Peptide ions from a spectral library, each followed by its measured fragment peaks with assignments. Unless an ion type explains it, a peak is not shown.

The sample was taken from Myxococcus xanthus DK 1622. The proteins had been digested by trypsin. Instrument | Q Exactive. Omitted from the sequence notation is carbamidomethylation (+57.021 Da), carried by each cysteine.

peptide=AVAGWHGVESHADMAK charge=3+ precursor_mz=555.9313
129.102 29 y1-H2O
130.086 11 y1-NH3
143.118 100 a2
147.113 19 y1
157.097 2 int(GV)
159.092 16 imm. W
171.113 36 b2
195.088 2 int(HG)
200.139 5 y2-H2O
201.123 3 y2-NH3
218.150 12 y2
299.172 3 b4
324.144 3 int(WH)
349.190 10 y3
452.205 3 int(AGWH)
464.218 9 y4
535.257 5 y5
591.271 20 y11++
659.300 11 b13++
684.312 3 y12++
739.336 3 y14-H2O++
748.340 23 y14++
759.344 4 y7
888.384 3 y8
987.457 4 y9
1044.475 23 y10
1181.530 3 y11
Match confidence: 0.99

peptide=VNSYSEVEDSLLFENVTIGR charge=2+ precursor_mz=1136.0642
175.119 19 y1
202.082 5 int(NS)
214.119 29 b2
217.081 10 int(SE)
232.141 66 y2
283.140 27 b3-H2O
298.139 6 int(SEV-H2O)
301.151 32 b3
316.149 10 int(SEV)
345.226 20 y3
347.136 6 int(NSY-H2O)
365.145 6 int(NSY)
446.206 12 b4-H2O
446.273 56 y4
545.341 13 y5
659.387 34 y6
662.273 18 b6-H2O
663.265 14 b6-NH3
680.292 13 b6
761.342 10 b7-H2O
779.357 5 b7
788.430 43 y7
935.495 100 y8
1048.579 74 y9
1161.657 20 y10
1248.691 47 y11
1363.722 61 y12
1492.765 98 y13
1591.824 54 y14
1702.881 5 y15-H2O
1720.890 26 y15
1807.910 38 y16
Match confidence: 0.99

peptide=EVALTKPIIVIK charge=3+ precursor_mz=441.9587
102.056 9 a1
129.102 100 y1-H2O
130.086 12 y1-NH3
147.113 32 y1
201.123 49 a2
211.108 7 b2-H2O
229.118 6 b2
260.197 16 y2
282.145 4 b3-H2O
324.228 15 int(PII)
341.745 7 y6++
359.265 11 y3
405.793 7 y7++
423.296 17 int(PIIV)
456.316 3 y8++
472.350 9 y4
496.273 4 b5-H2O
512.861 6 y9++
536.379 5 int(PIIVI)
548.379 9 y10++
682.486 50 y6
810.573 4 y7
911.630 7 y8
Match confidence: 0.99

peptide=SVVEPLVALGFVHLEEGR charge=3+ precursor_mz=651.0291
143.118 8 int(VA-CO)
159.113 100 a2
171.113 9 int(VA)
175.119 14 y1
183.149 37 int(PL-CO)
187.071 7 int(EG)
187.108 86 b2
201.123 18 int(VE-CO)
211.144 54 int(PL)
229.118 25 int(VE)
232.140 14 y2
268.166 3 b3-H2O
284.197 3 int(LVA)
286.176 23 b3
310.213 25 int(PLV)
361.184 7 y3
381.249 26 int(PLVA)
415.221 3 b4
490.224 8 y4
522.268 13 y9++
578.808 13 y10++
603.313 13 y5
614.328 15 y11++
663.863 19 y12++
720.403 7 y13++
740.369 23 y6
768.935 22 y14++
824.441 6 y15-H2O++
839.434 15 y7
986.509 12 y8
1043.527 48 y9
1156.611 21 y10
1227.649 36 y11
1326.710 13 y12
Match confidence: 0.99

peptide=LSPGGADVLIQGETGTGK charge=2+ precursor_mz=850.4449
129.102 44 y1-H2O
147.113 12 y1
155.082 23 int(PG)
173.129 16 a2
201.124 11 b2
204.134 20 y2
212.103 21 int(PGG)
283.141 33 int(PGGA)
362.204 15 y4
398.167 85 int(PGGAD)
463.251 28 y5
497.234 26 int(PGGADV)
649.316 58 y7
741.380 12 y16-H2O++
750.389 100 y16++
760.351 28 y8-NH3
777.374 49 y8
890.459 67 y9
1003.541 69 y10
1102.618 19 y11
1217.639 29 y12
1288.674 11 y13
1345.699 11 y14
1402.714 21 y15
1499.769 13 y16
Match confidence: 0.99